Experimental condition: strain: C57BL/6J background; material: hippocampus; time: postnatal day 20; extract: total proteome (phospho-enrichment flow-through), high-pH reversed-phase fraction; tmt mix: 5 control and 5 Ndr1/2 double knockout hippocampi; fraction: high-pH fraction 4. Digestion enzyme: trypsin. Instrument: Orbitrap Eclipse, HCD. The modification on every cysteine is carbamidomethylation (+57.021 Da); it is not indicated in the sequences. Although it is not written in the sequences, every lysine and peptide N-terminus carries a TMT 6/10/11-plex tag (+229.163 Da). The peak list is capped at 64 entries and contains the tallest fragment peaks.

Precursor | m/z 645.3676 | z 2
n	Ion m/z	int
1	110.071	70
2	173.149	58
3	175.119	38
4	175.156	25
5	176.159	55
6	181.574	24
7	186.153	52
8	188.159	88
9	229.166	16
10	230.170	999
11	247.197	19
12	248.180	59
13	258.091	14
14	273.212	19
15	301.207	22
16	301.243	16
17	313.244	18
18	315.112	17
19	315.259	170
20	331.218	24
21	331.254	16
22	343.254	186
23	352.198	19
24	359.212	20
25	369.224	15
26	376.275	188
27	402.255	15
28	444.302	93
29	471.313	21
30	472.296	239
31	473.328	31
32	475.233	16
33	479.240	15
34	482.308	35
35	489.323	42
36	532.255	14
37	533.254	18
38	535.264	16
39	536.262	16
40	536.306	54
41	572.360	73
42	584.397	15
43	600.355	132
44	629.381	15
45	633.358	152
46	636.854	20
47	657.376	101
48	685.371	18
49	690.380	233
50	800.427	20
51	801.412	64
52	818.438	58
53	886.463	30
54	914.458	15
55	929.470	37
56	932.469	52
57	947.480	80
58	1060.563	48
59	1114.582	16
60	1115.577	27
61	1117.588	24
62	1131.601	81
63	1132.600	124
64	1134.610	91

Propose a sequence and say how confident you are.
LEQGPCK, high

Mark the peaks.
- cleaved tag, 230.170
- internal PC, 258.091
- internal GPC, 315.112
- a1, 315.259
- b1, 343.254
- y1, 376.275
- a2, 444.302
- b2, 472.296
- y2, 536.306
- a3, 572.360
- b3, 600.355
- a4, 629.381
- y3, 633.358
- prec-NH3(2+), 636.854
- b4, 657.376
- y4, 690.380
- y5-NH3, 801.412
- y5, 818.438
- a6, 886.463
- b6, 914.458
- y6-H2O, 929.470
- y6, 947.480